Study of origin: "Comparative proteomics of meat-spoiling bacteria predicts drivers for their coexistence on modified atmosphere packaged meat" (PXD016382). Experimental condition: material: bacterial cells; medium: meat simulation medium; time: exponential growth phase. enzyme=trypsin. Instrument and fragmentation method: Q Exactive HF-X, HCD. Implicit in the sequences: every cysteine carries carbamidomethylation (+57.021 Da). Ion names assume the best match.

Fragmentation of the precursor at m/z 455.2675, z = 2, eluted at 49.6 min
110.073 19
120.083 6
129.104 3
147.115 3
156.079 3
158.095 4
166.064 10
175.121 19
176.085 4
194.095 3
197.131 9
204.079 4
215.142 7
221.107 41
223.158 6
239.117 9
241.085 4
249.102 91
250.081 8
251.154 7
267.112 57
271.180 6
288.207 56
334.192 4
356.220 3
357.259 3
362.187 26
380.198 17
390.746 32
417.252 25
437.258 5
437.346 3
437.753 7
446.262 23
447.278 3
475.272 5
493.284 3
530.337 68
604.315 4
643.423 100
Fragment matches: 175.121 y1 +R; 288.207 y2 +I; 417.252 y3 +E; 530.337 y4 +L; 643.423 y5 +L; 390.746 y6^2+ +H; 267.112 b2 +EH; 380.198 b3 +L; 493.284 b4 +L; 158.095 y1-NH3; 271.180 y2-NH3; 249.102 b2-H2O; 362.187 b3-H2O; 475.272 b4-H2O; 604.315 b5-H2O; 239.117 a2; 446.262 precursor-H2O^2+; 223.158 internal-HL-CO; 251.154 internal-HL; 356.220 internal-LLE; 110.073 imm(H)
Sequences that fit:
  EHLLEIR	0.99
Elemental formula: C40H68N12O12
Theoretical neutral mass: 908.5080 Da
Precursor mass error: +13.7 ppm
Explained intensity: 82%
Bonds covered: 6 of 6
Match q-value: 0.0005
Source protein: HPr kinase/phosphorylase (hprK, A0A2X0QPX5)
Measured neutral mass: 908.520 Da
Peptide ends: one end was not made by the enzyme
Residues whose order the peaks leave open: none